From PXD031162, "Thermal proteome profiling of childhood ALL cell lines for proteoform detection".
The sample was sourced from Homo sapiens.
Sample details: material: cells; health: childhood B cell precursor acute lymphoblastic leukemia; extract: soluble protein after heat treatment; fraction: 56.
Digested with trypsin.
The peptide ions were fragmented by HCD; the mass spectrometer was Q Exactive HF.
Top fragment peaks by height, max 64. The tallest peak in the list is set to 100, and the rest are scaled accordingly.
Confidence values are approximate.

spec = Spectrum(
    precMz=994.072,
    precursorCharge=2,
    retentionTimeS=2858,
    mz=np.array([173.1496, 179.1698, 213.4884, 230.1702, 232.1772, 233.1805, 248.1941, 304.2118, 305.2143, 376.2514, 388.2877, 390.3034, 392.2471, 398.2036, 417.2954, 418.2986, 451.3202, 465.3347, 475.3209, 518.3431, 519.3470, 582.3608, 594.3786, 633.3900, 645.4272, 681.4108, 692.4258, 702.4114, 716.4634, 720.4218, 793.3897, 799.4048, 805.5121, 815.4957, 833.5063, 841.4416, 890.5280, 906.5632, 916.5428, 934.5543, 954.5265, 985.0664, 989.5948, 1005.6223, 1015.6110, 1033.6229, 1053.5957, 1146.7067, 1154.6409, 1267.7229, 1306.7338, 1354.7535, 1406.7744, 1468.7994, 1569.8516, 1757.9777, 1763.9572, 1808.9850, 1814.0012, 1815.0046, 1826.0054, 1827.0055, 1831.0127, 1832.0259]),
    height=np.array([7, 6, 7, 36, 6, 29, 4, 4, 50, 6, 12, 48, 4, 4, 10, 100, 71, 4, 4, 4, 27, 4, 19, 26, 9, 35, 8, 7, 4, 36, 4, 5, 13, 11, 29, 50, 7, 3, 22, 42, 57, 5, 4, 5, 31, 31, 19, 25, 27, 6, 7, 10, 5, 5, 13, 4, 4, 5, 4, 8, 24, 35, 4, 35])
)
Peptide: [+304.2071]-ITNSLTVLC[+57.0215]SE[+14.0157]K[+304.2071]
Match confidence: high, 90%
Chemical formula: C74[13C]14H153N17[15N]4O27S | Share of listed intensity explained: 73% | Cleavages seen: 11 of 11 | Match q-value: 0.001 | Taxon: Homo sapiens | Neutral mass: 1986.129 Da
Marked peaks: y1 (451.3202), y2 (594.3786), y3 (681.4108), y4 (841.4416), y5 (954.5265), y6 (1053.5957), y7 (1154.6409), y8 (1267.7229), y9 (1354.7535), y10 (1468.7994), y11 (1569.8516), b1 (418.2986), b2 (519.3470), b3 (633.3900), b4 (720.4218), b5 (833.5063), b6 (934.5543), b7 (1033.6229), b8 (1146.7067), b9 (1306.7338), b4-H2O (702.4114), b5-H2O (815.4957), b6-H2O (916.5428), b7-H2O (1015.6110), a1 (390.3034), a4 (692.4258), a5 (805.5121), a6 (906.5632), a7 (1005.6223), prec-H2O^2+ (985.0664), intact tag (305.2143)